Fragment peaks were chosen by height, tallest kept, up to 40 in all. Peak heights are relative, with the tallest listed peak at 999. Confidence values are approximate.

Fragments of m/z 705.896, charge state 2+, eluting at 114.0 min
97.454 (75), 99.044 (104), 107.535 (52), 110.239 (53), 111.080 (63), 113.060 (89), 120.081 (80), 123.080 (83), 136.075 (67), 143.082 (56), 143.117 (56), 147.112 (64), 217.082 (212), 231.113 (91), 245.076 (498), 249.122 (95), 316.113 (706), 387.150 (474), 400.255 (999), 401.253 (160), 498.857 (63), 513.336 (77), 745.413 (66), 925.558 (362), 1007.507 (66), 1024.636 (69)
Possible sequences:
1. DEAAVGLELLPGVK (0.99)
Monoisotopic mass: 1409.7766 Da
Bond coverage: 6 of 13
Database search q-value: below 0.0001
Measured neutral mass: 1409.777 Da
Assignments:
| m/z | ion |
|---|---|
| 143.08 | int AA |
| 147.11 | y1 |
| 217.08 | a2 |
| 245.08 | b2 |
| 316.11 | b3 |
| 387.15 | b4 |
| 400.26 | y4 |
| 513.34 | y5 |
| 1024.64 | y10 |

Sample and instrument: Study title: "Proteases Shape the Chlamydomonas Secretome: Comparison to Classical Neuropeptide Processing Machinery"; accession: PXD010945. Species of origin: Chlamydomonas reinhardtii. Experimental condition: material: soluble secretome of mating gametes; extract: SDS-PAGE gel slice, tryptic digest. Enzyme used for proteolysis: trypsin. Run on Orbitrap Fusion.